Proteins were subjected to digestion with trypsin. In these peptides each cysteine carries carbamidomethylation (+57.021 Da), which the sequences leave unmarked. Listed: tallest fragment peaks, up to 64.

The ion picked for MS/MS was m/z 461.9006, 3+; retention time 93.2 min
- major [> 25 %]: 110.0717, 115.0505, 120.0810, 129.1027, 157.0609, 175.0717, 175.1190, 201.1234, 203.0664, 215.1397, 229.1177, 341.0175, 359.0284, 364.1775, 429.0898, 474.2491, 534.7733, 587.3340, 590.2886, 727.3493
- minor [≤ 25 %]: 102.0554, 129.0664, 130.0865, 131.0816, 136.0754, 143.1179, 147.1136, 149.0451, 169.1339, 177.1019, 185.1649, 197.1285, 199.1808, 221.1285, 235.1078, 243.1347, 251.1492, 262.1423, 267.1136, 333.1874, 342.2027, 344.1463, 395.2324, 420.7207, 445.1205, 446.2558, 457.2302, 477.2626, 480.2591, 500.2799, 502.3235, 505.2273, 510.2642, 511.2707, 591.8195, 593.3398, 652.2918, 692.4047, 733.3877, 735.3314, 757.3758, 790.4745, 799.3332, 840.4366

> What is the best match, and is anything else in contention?
SDLDLLHEQASR - 99%

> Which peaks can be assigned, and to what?
727.3493 [y6], 590.2886 [y5], 364.1775 [y6²⁺], 110.0717 [Imm-H], 175.0717 [a2], 203.0664 [b2], 534.7733 [y9²⁺], 175.1190 [y1], 840.4366 [y7], 420.7207 [y7²⁺], 477.2626 [y8²⁺], 342.2027 [int. LDL], 344.1463 [int. DLD], 333.1874 [y3], 102.0554 [Imm-E], 457.2302 [int. DLDL]

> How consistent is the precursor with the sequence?
Calculated m/z 461.9003 implies an error of +0.7 ppm.

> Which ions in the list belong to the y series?
y1, y3, y5, y6, y7, y8 and y9.

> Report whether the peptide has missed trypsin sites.
Zero missed sites.